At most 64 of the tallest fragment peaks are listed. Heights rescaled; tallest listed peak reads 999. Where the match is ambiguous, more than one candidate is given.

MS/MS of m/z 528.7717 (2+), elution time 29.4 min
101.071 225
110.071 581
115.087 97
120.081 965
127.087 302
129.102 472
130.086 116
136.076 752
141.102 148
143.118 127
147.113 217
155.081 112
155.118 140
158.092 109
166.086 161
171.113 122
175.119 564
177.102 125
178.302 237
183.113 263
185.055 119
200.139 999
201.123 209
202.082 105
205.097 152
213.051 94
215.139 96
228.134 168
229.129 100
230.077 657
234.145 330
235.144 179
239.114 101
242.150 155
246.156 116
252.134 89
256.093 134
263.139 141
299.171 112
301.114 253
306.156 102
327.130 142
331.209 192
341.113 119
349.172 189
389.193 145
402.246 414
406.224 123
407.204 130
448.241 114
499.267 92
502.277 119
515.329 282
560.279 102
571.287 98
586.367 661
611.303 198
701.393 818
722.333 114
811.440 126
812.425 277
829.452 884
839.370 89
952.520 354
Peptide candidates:
1) FGLQYVDSK | fairly confident, 95%
Formula: C49H73N11O15
Share of listed intensity explained: 26%
Backbone bonds with an ion: 6 of 8
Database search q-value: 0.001
From protein: Moesin/ezrin/radixin homolog 1 (O3P69_005045, A0AAW0U9Q2)
Measured neutral mass: 1055.529 Da
Residues the ladder does not order: F1-G2, L3-Q4
Peaks accounted for: imm(Q) at 101.07; imm(F) at 120.08; y_1-H2O at 129.10; y_1-NH3 at 130.09; imm(Y) at 136.08; y_1 at 147.11; a_2 at 177.10; b_2 at 205.10; y_2 at 234.15; internal GLQ at 299.17; y_5^2 at 306.16; y_3 at 349.17; y_4 at 448.24; y_5 at 611.30; y_6-NH3 at 722.33

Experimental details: Taxonomy: Scylla paramamosain. The sample was digested using trypsin. Fragmentation: HCD; instrument: Orbitrap Fusion Lumos.